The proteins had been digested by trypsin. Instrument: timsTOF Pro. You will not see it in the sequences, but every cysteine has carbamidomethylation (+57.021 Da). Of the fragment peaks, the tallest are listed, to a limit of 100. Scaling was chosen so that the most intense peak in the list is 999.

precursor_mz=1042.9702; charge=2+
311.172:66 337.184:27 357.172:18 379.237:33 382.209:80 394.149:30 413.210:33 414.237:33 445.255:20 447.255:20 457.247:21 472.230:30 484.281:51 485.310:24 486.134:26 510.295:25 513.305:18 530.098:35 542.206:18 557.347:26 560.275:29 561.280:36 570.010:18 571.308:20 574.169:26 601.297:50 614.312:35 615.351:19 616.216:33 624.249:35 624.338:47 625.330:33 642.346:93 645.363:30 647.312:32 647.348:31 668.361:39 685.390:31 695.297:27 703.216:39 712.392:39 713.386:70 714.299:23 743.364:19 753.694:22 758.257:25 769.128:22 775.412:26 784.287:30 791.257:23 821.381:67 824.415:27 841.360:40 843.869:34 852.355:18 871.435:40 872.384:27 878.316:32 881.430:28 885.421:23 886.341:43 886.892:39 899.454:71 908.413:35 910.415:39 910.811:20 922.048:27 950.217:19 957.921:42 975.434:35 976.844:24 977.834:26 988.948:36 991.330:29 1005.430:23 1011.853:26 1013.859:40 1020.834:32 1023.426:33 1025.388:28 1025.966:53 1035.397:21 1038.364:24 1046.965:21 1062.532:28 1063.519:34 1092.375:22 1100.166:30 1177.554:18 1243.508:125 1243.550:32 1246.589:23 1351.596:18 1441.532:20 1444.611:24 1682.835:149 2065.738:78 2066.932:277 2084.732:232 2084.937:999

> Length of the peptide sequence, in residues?
Length: 21 residues.

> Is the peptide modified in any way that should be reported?
Yes. To be listed: deamidation on Q7.

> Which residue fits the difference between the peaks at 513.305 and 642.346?
Peak-to-peak difference 129.041; matches glutamine (Q) with deamidation, residue mass 129.043.

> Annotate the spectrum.
* 445.255 = y4
* 560.275 = y5
* 647.312 = y6
* 821.381 = y8
* 908.413 = y9
* 1023.426 = y10
* 1243.508 = y12
* 957.921 = y19++
* 513.305 = b6
* 642.346 = b7
* 713.386 = b8
* 899.454 = b10
* 1177.554 = b12
* 1351.596 = b14
* 1005.430 = y10-H2O
* 311.172 = b4-H2O
* 382.209 = b5-H2O
* 624.338 = b7-H2O
* 625.330 = b7-NH3
* 824.415 = b9-H2O
* 881.430 = b10-H2O
* 485.310 = a6
* 685.390 = a8
* 2084.937 = precursor

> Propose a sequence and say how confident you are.
VAASALQ[Deamidated]AEGYDSSSSDGNVR
Probability: 99%

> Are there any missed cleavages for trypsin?
No missed cleavages.